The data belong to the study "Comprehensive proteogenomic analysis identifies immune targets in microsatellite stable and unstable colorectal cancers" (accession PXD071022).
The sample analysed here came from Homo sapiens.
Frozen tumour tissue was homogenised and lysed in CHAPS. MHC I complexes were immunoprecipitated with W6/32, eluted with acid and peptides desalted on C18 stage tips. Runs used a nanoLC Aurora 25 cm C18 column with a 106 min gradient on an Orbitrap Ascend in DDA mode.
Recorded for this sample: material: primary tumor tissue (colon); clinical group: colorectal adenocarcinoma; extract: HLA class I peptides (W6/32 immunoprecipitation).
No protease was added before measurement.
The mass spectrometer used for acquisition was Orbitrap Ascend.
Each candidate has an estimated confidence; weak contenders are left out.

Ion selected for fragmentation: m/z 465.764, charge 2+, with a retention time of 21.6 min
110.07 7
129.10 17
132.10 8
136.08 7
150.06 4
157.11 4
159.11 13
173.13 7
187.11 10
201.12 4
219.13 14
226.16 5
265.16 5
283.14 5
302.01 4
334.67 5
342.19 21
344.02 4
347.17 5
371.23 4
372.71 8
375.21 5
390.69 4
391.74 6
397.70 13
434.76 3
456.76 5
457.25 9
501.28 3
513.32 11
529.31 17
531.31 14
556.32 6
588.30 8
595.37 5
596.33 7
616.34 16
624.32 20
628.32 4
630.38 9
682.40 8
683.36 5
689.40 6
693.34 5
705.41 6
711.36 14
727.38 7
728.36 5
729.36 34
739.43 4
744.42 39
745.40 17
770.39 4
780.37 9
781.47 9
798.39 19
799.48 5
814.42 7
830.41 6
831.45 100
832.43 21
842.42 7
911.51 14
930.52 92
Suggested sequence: VSNVRPKM
Conf.: almost certain, 99%
Modified residues: none
Elemental formula: C39H71N13O11S
Calculated monoisotopic mass: 929.5117 Da
Share of listed intensity explained: 44%
Bonds covered: 6 of 7
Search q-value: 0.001
Taxon: Homo sapiens
Measured neutral mass: 929.513 Da
Ions assigned: 150.06 (y_1), 159.11 (a_2), 187.11 (b_2), 283.14 (b_3-18), 372.71 (y_6(2+)), 375.21 (y_3), 456.76 (prec-18(2+)), 457.25 (prec-17(2+)), 531.31 (y_4), 556.32 (b_5), 630.38 (y_5), 744.42 (y_6), 781.47 (b_7), 814.42 (y_7-17), 831.45 (y_7), 930.52 (prec)
Apparently also in the isolation window: GQRPGQSSL, charge 2, m/z 465.24; its peaks: 132.10 (y_1), 219.13 (y_2), 342.19 (b_3), 588.30 (y_6), 624.32 (b_6), 711.36 (b_7), 798.39 (b_8)